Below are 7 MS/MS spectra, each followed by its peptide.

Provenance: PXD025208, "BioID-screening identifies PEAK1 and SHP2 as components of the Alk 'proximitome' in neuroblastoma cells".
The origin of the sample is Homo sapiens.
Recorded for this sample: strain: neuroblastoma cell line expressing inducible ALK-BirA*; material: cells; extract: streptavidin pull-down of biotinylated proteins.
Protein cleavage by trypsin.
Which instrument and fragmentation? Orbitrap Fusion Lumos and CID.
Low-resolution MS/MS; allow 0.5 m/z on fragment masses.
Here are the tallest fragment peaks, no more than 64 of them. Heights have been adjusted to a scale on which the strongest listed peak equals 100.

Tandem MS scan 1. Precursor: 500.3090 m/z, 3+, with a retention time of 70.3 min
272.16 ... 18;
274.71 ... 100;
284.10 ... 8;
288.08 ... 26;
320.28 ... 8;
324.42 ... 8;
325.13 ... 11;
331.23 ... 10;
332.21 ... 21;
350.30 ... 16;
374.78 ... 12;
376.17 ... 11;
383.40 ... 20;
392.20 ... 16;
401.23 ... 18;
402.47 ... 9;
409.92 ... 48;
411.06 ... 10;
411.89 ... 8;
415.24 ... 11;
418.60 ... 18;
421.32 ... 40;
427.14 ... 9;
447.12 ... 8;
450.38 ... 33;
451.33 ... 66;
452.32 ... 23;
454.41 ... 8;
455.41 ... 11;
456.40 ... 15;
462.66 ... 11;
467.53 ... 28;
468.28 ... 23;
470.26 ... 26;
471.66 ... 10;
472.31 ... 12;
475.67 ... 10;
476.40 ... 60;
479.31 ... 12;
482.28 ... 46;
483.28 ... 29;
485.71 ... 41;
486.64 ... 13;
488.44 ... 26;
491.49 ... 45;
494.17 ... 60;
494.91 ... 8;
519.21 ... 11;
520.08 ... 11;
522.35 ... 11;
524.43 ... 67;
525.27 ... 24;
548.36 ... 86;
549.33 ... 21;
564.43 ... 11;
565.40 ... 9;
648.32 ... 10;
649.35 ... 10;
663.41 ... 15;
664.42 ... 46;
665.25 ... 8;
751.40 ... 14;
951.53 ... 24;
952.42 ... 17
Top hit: [+304.2071]-FLVTADPK[+304.2071] (secure)
Bonds covered: 6 of 7
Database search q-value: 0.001
Assignments:
274.71 y2(2+)
332.21 y3(2+)
383.40 b4(2+)
451.33 y1
476.40 b6(2+)
524.43 y7(2+)
548.36 y2
549.33 y2 isotope
663.41 y3
664.42 b3
665.25 b3 isotope
951.53 b6
952.42 b6 isotope

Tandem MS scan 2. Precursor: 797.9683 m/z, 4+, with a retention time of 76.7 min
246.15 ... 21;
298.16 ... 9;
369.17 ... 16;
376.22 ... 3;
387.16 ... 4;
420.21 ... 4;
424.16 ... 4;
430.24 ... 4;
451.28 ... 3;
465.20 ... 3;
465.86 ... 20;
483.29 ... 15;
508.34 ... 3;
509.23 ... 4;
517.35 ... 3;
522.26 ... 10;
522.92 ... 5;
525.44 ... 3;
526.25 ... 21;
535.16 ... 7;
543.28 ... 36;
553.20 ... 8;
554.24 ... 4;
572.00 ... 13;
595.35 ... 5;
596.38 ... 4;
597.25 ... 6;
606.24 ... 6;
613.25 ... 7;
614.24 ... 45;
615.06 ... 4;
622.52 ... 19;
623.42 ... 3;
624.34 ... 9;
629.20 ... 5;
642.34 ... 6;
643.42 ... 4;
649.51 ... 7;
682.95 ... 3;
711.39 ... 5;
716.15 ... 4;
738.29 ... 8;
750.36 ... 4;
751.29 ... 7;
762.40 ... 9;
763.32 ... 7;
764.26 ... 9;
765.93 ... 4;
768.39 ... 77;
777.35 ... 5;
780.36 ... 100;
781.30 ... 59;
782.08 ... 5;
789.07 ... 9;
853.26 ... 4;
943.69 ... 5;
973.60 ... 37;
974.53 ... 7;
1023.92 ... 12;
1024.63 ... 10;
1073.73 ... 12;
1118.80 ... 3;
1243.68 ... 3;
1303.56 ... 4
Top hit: [+304.2071]-ANLQQAIVTPLK[+304.2071]PVDNTYYK[+304.2071] (probable)
Bonds covered: 9 of 19
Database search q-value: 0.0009
Assignments:
376.22 b1
451.28 y1
465.86 b6(2+)
522.26 b7(2+)
572.00 b8(2+)
614.24 y2
615.06 y2 isotope
622.52 b9(2+)
777.35 y3
943.69 b12(2+)
973.60 y11(2+)
1023.92 y12(2+)
1073.73 y13(2+)
1243.68 b9
1303.56 y8

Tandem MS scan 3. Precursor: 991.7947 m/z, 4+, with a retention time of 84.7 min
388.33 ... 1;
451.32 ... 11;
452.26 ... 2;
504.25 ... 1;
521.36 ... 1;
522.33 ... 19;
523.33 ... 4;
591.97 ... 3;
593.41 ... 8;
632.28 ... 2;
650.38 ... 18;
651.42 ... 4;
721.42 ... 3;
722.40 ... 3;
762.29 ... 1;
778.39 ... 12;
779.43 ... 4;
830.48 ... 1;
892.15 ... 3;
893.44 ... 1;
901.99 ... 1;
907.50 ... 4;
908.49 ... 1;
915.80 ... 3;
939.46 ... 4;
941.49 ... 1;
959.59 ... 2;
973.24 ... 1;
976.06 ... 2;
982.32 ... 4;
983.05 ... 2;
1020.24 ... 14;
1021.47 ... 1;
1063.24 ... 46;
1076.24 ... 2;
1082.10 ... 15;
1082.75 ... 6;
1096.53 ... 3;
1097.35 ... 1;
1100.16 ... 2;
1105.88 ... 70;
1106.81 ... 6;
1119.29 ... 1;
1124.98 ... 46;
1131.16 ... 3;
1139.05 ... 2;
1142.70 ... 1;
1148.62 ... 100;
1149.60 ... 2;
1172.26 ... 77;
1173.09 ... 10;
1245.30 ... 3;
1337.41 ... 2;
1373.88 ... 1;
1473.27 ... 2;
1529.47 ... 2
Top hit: [+304.2071]-NK[+304.2071]SEDSTK[+304.2071]DDIDLDALAAEIEGAGAAK[+304.2071] (secure)
Bonds covered: 11 of 26
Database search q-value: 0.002
Assignments:
451.32 y1
452.26 y1 isotope
522.33 y2
523.33 y2 isotope
591.97 b5(2+)
593.41 y3
650.38 y4
651.42 y4 isotope
721.42 y5
778.39 y6
779.43 y6 isotope
907.50 y7
908.49 y7 isotope
959.59 b9(2+)
1020.24 b20(3+)
1063.24 b21(3+)
1105.88 b23(3+)
1124.98 b24(3+)
1131.16 b12(2+)
1148.62 b25(3+)
1172.26 b26(3+)
1245.30 b14(2+)

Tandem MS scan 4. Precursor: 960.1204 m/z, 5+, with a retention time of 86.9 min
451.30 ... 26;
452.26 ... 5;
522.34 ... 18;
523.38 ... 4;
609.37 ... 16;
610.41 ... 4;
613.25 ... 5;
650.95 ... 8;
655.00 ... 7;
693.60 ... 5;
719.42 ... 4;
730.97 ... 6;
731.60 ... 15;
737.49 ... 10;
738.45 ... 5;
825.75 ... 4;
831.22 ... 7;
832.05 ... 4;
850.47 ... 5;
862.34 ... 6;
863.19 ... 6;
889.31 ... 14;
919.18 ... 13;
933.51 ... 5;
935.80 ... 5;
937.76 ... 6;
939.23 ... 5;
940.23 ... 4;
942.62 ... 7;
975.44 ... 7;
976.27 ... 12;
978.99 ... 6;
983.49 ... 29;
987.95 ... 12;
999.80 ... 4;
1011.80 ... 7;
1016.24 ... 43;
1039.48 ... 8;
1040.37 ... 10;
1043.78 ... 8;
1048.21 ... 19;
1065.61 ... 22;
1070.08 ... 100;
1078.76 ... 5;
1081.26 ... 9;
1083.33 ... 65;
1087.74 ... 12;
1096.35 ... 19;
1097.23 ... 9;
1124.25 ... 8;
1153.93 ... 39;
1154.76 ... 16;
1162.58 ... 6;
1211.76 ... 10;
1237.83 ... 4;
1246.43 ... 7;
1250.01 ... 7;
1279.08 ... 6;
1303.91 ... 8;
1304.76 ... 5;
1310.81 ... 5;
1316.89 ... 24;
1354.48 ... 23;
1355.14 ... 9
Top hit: [+304.2071]-NQK[+304.2071]DDVAQTDLLQIDPNFGSK[+304.2071]EDFDSLLQSAK[+304.2071] (secure)
Bonds covered: 11 of 31
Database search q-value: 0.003
Assignments:
451.30 y1
452.26 y1 isotope
522.34 y2
523.38 y2 isotope
609.37 y3
610.41 y3 isotope
655.00 b6(2+)
719.42 y4-18
737.49 y4
738.45 y4 isotope
850.47 y5
919.18 b11(2+)
987.95 y21(3+)
1039.48 b13(2+)
1081.26 b21(3+)
1096.35 b14(2+)
1153.93 b15(2+)
1246.43 y17(2+)
1303.91 y18(2+)

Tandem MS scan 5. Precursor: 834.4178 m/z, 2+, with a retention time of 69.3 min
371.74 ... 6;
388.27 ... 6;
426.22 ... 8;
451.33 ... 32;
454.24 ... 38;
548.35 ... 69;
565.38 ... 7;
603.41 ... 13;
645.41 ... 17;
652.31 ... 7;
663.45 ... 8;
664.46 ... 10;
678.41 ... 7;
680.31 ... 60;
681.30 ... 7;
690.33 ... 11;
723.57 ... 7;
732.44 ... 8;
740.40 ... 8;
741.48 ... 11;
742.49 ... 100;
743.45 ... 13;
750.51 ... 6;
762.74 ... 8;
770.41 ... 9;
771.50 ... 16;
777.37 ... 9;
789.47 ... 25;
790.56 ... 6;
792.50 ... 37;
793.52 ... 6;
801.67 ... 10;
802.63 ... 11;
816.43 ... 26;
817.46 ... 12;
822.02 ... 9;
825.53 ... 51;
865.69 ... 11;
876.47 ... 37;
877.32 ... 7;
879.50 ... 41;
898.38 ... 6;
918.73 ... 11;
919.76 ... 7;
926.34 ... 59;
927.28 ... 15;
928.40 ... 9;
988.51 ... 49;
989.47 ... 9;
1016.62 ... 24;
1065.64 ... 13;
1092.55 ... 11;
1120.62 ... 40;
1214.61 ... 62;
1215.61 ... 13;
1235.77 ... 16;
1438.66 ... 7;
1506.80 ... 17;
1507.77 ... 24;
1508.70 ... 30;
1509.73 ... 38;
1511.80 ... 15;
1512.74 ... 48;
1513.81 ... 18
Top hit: [+304.2071]-C[+45.9877]PEPC[+45.9877]PPPK[+304.2071] (secure)
Bonds covered: 7 of 8
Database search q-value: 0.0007
Assignments:
371.74 y4(2+)
426.22 a1
451.33 y1
454.24 b1
548.35 y2
645.41 y3
652.31 a3
680.31 b3
681.30 b3 isotope
742.49 y4
743.45 y4 isotope
777.37 b4
825.53 precursor-18(2+)
898.38 a5
926.34 b5
927.28 b5 isotope
988.51 y6
989.47 y6 isotope
1214.61 y8
1215.61 y8 isotope

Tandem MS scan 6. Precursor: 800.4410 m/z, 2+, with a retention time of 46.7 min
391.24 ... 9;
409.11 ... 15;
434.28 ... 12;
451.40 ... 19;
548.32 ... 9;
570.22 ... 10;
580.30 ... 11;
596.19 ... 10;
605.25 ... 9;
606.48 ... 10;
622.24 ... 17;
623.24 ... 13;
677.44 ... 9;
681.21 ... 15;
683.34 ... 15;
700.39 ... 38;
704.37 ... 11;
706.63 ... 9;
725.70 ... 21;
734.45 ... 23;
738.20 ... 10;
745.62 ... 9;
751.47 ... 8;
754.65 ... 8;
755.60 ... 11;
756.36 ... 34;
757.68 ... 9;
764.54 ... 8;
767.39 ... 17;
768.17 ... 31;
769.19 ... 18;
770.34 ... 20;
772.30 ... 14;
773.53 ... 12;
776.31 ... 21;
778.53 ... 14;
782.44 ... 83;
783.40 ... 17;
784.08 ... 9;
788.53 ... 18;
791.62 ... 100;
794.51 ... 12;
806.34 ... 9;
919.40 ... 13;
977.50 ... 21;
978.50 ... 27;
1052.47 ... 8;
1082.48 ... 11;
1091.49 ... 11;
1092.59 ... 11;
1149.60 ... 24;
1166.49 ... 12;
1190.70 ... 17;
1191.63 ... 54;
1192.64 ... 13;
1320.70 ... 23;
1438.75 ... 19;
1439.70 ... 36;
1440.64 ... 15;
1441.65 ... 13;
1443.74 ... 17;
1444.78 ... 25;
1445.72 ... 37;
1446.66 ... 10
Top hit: [+304.2071]-ENEELTEK[+304.2071] (secure)
Bonds covered: 7 of 7
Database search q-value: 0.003
Assignments:
434.28 b1
451.40 y1
548.32 b2
580.30 y2
677.44 b3
681.21 y3
791.62 precursor-18(2+)
794.51 y4
806.34 b4
919.40 b5
1052.47 y6
1149.60 b7
1166.49 y7

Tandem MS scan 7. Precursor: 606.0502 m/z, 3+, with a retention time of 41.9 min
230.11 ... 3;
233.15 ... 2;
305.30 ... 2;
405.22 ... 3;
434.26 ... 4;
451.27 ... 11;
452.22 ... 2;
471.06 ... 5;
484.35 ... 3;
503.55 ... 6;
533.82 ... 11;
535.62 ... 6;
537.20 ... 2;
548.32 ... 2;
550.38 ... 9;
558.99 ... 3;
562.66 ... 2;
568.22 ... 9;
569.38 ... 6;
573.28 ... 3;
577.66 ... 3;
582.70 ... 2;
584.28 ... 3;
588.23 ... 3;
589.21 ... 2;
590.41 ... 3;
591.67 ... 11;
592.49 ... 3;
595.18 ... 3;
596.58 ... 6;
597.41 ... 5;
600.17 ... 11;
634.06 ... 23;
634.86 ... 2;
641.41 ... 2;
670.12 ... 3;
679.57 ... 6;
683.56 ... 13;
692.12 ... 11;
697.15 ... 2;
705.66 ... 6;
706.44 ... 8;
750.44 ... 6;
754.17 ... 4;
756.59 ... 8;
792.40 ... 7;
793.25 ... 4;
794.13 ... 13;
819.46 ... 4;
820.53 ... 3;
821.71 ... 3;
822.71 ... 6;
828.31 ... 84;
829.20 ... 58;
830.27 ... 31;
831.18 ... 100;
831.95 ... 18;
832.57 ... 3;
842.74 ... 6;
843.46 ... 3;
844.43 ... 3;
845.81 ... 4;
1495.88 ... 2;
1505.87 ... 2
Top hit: [+304.2071]-ETVK[+304.2071]AEVK[+304.2071] (secure)
Bonds covered: 7 of 7
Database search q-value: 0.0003
Assignments:
451.27 y1
452.22 y1 isotope
533.82 b4(2+)
550.38 y2
591.67 y5(2+)
600.17 precursor-18(3+)
634.06 b6(2+)
641.41 y6(2+)
679.57 y3
683.56 b7(2+)
692.12 y7(2+)
750.44 y4